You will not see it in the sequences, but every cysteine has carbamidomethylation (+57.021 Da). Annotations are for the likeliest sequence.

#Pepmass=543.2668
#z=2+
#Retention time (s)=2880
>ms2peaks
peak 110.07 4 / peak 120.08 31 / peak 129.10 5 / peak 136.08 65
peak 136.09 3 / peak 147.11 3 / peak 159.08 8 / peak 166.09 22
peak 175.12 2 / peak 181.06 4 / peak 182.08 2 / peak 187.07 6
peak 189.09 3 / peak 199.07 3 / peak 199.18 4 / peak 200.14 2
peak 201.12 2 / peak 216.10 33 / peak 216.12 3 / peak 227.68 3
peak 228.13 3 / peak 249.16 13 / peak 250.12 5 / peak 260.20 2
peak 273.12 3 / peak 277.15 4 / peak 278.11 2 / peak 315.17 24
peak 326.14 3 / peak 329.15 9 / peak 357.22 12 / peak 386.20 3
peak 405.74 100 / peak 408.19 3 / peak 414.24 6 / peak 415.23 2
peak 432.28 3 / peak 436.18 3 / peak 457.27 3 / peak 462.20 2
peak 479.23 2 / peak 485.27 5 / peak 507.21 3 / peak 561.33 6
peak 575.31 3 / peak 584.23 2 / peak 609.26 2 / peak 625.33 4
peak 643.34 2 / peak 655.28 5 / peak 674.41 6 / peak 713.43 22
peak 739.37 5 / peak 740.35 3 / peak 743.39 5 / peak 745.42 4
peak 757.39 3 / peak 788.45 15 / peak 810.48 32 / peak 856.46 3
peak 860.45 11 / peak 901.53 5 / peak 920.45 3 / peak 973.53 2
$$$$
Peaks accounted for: 166.09 (y1) | 329.15 (y2) | 216.10 (b2) | 315.17 (b3) | 414.24 (b4) | 485.27 (b5) | 643.34 (b7) | 757.39 (b8) | 920.45 (b9) | 584.23 (y5-NH3) | 655.28 (y6-NH3) | 199.07 (b2-NH3) | 625.33 (b7-H2O) | 739.37 (b8-H2O) | 740.35 (b8-NH3) | 457.27 (a5) | 228.13 (internal VAG) | 273.12 (internal GTN) | 436.18 (internal GTNY) | 120.08 (imm F) | 136.08 (imm Y)
Suggested sequence: SQVVAGTNYF
Confidence in the match: high, 99%
PTMs: none
Chemical formula: C49H72N12O16
Calculated mass: 1084.5189 Da
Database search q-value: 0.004
Source protein: Cystatin-B (CSTB, P04080)
Protein positions: 45-54
Specificity: one end was not made by the enzyme
Order taken from the database: S1-Q2, G6-T7

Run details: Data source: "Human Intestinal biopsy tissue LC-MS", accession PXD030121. The sample material stems from Homo sapiens. The proteins were cleaved with trypsin. Spectra were acquired by HCD fragmentation; the instrument was Orbitrap Exploris 480.